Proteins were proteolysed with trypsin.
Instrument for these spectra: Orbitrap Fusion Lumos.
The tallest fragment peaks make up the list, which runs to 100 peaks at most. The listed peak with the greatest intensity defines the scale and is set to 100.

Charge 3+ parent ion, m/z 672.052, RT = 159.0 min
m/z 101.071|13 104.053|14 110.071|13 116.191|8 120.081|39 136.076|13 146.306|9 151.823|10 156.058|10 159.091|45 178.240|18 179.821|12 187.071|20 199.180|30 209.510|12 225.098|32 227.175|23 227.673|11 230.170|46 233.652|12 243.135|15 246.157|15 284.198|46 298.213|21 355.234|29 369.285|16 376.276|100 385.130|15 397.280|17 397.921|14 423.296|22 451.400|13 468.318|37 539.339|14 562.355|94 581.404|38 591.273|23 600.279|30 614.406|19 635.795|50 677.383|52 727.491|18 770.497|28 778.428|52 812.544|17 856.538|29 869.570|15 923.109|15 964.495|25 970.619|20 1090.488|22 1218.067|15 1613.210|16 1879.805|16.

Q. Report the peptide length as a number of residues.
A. It has 16 residues.

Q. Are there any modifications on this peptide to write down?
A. Yes, it has a TMT 6/10/11-plex tag on K16.

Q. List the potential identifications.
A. ILGILALIDQGETDWK[+229.1629]
Probability correct: 0.98

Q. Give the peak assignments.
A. 101.071 Imm-Q; 159.091 Imm-W; 199.180 a2; 227.175 b2; 230.170 cleaved tag; 284.198 b3; 298.213 int(ILA); 355.234 int(GILA); 369.285 a4; 376.276 y1; 397.280 b4; 562.355 y2; 581.404 b6; 677.383 y3; 778.428 y4; 964.495 y6

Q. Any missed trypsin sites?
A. Missed sites: 0.

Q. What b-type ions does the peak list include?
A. b2, b3, b4 and b6.

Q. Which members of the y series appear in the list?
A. y1, y2, y3, y4 and y6.

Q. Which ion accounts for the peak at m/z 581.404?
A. The peak at m/z 581.404 belongs to b6, i.e. the first 6 residues (ILGILA), charge 1+.